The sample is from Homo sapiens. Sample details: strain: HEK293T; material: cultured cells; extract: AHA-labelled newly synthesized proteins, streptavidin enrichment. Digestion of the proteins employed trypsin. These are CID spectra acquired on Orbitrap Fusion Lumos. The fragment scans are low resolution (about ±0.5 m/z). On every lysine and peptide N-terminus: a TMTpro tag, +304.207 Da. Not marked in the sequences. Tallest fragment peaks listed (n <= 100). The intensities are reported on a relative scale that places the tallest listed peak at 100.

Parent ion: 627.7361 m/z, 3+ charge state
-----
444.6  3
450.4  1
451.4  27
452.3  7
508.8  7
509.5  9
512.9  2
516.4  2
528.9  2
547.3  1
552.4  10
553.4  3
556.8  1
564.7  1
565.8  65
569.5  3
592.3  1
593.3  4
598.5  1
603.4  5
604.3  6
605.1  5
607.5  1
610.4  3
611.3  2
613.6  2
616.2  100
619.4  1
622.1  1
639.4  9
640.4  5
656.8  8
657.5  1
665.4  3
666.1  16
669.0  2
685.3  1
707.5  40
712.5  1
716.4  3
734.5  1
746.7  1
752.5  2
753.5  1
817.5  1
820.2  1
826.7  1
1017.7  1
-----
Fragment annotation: y1 451.4, y1 13C 452.3, b7^2 508.8, y2 552.4, y2 13C 553.4, b8^2 565.8, y3 639.4, b10^2 665.4, y4 752.5, y4 13C 753.5
Match: VVSIIAELLSTK - fairly confident
Chemical formula: C74[13C]14H155N15[15N]4O24; Monoisotopic mass: 1880.1843 Da; Precursor mass error: +1.1 ppm; Matched intensity: 35%; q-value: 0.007; Protein: Unconventional myosin-Id (MYO1D, O94832); Location: 296-307; Precursor neutral mass: 1880.186 Da